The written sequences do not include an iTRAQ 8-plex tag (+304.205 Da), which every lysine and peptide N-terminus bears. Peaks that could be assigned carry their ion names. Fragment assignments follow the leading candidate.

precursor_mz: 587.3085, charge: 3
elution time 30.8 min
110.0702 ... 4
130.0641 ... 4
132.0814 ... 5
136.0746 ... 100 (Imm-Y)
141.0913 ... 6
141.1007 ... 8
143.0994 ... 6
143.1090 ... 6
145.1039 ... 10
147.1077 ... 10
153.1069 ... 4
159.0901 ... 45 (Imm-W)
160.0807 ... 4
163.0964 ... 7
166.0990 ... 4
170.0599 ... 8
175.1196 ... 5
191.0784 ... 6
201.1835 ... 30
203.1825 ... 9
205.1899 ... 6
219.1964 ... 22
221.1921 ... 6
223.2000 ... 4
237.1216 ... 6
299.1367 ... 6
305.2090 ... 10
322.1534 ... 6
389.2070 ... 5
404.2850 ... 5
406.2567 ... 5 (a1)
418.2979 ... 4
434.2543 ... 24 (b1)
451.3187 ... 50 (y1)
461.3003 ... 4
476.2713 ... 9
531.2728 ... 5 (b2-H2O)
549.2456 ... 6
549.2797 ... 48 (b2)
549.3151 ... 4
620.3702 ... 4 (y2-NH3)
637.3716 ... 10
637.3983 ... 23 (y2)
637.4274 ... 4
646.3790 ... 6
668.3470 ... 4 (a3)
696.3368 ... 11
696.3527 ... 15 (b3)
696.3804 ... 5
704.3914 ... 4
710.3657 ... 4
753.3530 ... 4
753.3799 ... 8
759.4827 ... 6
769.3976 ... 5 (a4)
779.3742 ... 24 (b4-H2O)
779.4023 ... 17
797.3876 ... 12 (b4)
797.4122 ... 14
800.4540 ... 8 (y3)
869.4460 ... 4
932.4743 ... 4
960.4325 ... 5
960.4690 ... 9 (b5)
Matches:
  EDFTYYWK, confident, 99%
Modifications: only the fixed ones
Elemental formula: C71[13C]14H118N16[15N]2O22
Mass error: -2.4 ppm
Explained intensity: 53%
Backbone bonds with an ion: 7 of 7
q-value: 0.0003
Protein: Transglutaminase-like domain-containing protein (TEU_11535, A0A097QWT2)
Location: 520-527
Organism: Thermococcus eurythermalis
Precursor neutral mass: 1758.904 Da

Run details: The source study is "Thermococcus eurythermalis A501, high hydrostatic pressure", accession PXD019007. The sample analysed here came from Thermococcus eurythermalis. The sample: strain: A501; material: cells; medium: Thermococcales rich medium; genome: CP008887-CP008888. Proteins were proteolysed with trypsin. The peptides were measured on TripleTOF 5600.